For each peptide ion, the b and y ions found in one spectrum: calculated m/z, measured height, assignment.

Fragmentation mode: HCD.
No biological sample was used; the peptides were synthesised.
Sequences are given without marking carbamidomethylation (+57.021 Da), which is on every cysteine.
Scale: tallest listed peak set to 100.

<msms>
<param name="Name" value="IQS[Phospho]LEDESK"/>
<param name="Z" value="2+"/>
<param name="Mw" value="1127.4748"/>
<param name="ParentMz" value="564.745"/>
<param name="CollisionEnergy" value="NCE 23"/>
<mass_to_charge>887.339 242.150 508.203 607.257 234.145 478.214 720.341 1015.398 363.187 409.148 147.113 766.302 651.275 895.344</mass_to_charge>
<rel>100 57 56 23 17 16 16 9 7 7 5 5 4 3</rel>
<assignment>"y(7)" "b(2)" "y(8) 2+" "y(5)" "y(2)" "y(4)" "y(6)" "y(8)" "y(3)" "b(3)" "y(1)" "b(6)" "b(5)" "b(7)"</assignment>
</msms>

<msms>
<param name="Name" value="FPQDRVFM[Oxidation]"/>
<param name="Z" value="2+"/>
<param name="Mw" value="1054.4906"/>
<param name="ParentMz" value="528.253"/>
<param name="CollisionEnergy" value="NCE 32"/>
<mass_to_charge>454.718 811.377 683.318 908.429 166.053 743.383 313.122 372.195 245.128 890.452 568.291 644.315 406.192</mass_to_charge>
<rel>100 48 25 20 15 10 9 7 5 5 4 3 2</rel>
<assignment>"y(7) 2+" "y(6)" "y(5)" "y(7)" "y(1)" "b(6)" "y(2)" "b(6) 2+" "b(2)" "b(7)" "y(4)" "b(5)" "y(6) 2+"</assignment>
</msms>

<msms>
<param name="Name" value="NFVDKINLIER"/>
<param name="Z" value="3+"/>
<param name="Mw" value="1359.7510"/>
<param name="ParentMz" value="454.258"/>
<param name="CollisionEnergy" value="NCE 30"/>
<mass_to_charge>417.246 644.373 530.330 304.162 757.457 175.119 500.793 604.309 717.393 529.306 831.436 550.327 209.126 302.658 623.861 1000.579 265.668 944.520 322.690 361.187</mass_to_charge>
<rel>100 99 66 53 44 30 12 11 9 7 5 4 3 3 3 3 2 2 1 1</rel>
<assignment>"y(3)" "y(5)" "y(4)" "y(2)" "y(6)" "y(1)" "y(8) 2+" "b(5)" "b(6)" "b(9) 2+" "b(7)" "y(9) 2+" "y(3) 2+" "b(5) 2+" "y(10) 2+" "y(8)" "y(4) 2+" "b(8)" "y(5) 2+" "b(3)"</assignment>
</msms>

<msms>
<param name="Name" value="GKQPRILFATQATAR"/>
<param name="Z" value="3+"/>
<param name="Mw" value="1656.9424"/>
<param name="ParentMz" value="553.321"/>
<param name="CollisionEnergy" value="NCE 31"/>
<mass_to_charge>672.891 736.920 418.241 647.347 546.299 186.124 718.384 314.182 347.204 506.309 865.453 175.119 1011.610 397.256 470.790 793.504 940.573 324.177 556.832 246.156 273.653 340.714 620.862 624.365 284.172 656.380 680.420 978.537 1112.657 567.336</mass_to_charge>
<rel>100 74 38 32 31 28 19 17 12 10 10 8 8 7 7 7 7 6 6 4 3 3 3 3 2 2 2 2 2 1</rel>
<assignment>"y(12) 2+" "y(13) 2+" "y(4)" "y(6)" "y(5)" "b(2)" "y(7)" "b(3)" "y(3)" "b(9) 2+" "y(8)" "y(1)" "b(9)" "b(7) 2+" "b(8) 2+" "b(7)" "b(8)" "y(6) 2+" "b(10) 2+" "y(2)" "y(5) 2+" "b(6) 2+" "b(11) 2+" "y(11) 2+" "b(5) 2+" "b(12) 2+" "b(6)" "y(9)" "b(10)" "b(5)"</assignment>
</msms>

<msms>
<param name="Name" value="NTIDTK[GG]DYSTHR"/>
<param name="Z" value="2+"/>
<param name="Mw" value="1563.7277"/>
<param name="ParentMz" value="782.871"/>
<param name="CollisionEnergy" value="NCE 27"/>
<mass_to_charge>1236.560 216.098 675.326 778.348 1121.533 618.784 1020.486 663.321 725.850 500.258 175.119 1349.644 444.209 312.178 561.270 413.226 329.182</mass_to_charge>
<rel>100 64 60 48 47 43 41 40 36 31 29 24 18 17 16 14 13</rel>
<assignment>"y(9)" "b(2)" "y(10) 2+" "y(6)" "y(8)" "y(9) 2+" "y(7)" "y(5)" "y(11) 2+" "y(4)" "y(1)" "y(10)" "b(4)" "y(2)" "y(8) 2+" "y(3)" "b(3)"</assignment>
</msms>

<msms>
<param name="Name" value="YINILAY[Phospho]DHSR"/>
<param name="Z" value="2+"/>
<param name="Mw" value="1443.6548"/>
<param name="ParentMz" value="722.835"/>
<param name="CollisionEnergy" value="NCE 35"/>
<mass_to_charge>941.388 828.304 391.198 399.210 277.155 175.119 1054.472 1168.515 757.266 262.151</mass_to_charge>
<rel>100 71 62 61 52 34 25 22 20 8</rel>
<assignment>"y(7)" "y(6)" "b(3)" "y(3)" "b(2)" "y(1)" "y(8)" "y(9)" "y(5)" "y(2)"</assignment>
</msms>

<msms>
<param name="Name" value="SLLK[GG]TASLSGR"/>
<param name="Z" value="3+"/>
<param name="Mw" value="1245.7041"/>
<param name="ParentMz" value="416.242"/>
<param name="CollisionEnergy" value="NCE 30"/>
<mass_to_charge>691.373 519.289 319.172 201.123 590.326 432.257 467.259 175.119 523.801 232.140 933.511 728.430 815.462</mass_to_charge>
<rel>100 91 86 53 47 37 25 21 15 12 6 4 4</rel>
<assignment>"y(7)" "y(5)" "y(3)" "b(2)" "y(6)" "y(4)" "y(8) 2+" "y(1)" "y(9) 2+" "y(2)" "y(8)" "b(6)" "b(7)"</assignment>
</msms>

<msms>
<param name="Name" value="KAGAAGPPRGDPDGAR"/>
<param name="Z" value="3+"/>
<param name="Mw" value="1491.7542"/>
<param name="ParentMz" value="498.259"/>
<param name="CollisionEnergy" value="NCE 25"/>
<mass_to_charge>682.837 647.318 489.759 515.257 595.799 303.178 583.289 547.771 200.139 519.260 618.808 175.119 399.235 659.829 328.198 456.257</mass_to_charge>
<rel>100 66 65 48 27 25 14 12 7 4 4 3 3 3 2 2</rel>
<assignment>"y(15) 2+" "y(14) 2+" "b(11) 2+" "y(5)" "b(13) 2+" "y(3)" "y(12) 2+" "y(11) 2+" "b(2)" "y(10) 2+" "y(13) 2+" "y(1)" "b(5)" "b(15) 2+" "b(4)" "b(6)"</assignment>
</msms>